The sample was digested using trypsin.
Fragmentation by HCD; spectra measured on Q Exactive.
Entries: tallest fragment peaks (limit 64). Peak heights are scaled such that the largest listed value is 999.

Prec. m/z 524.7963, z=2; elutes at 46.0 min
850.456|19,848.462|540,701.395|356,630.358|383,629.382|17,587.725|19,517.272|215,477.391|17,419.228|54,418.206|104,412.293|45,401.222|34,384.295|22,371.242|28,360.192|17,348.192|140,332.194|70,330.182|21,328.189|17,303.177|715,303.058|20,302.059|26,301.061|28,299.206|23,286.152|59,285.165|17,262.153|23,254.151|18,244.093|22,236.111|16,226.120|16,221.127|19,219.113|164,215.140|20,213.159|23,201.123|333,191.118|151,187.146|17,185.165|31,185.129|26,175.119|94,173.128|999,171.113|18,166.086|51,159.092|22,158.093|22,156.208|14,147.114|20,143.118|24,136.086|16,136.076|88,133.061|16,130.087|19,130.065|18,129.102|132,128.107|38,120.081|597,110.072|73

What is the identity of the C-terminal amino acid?
Residue: arginine (R).

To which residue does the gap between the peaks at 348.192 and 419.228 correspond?
Observed 71.036, residue mass 71.037, matched to alanine (A).

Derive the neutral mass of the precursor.
1047.578 Da, the result of (m/z minus 1.00728) times 2.

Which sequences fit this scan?
SIFALVDQR
Conf.: very high

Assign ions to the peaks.
120.081  imm F
158.093  y1-NH3
173.128  a2
175.119  y1
185.129  int AL
185.165  int LV-CO
191.118  int FA-CO
201.123  b2
213.159  int LV
219.113  int FA
244.093  int DQ
285.165  y2-H2O
286.152  y2-NH3
303.177  y2
328.189  int LVD
330.182  b3-H2O
332.194  int IFA
348.192  b3
401.222  b4-H2O
418.206  y3
419.228  b4
517.272  y4
630.358  y5
701.395  y6
848.462  y7

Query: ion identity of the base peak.
mz=173.128; ion=a2; description=the first 2 residues (SI), charge 1+, minus CO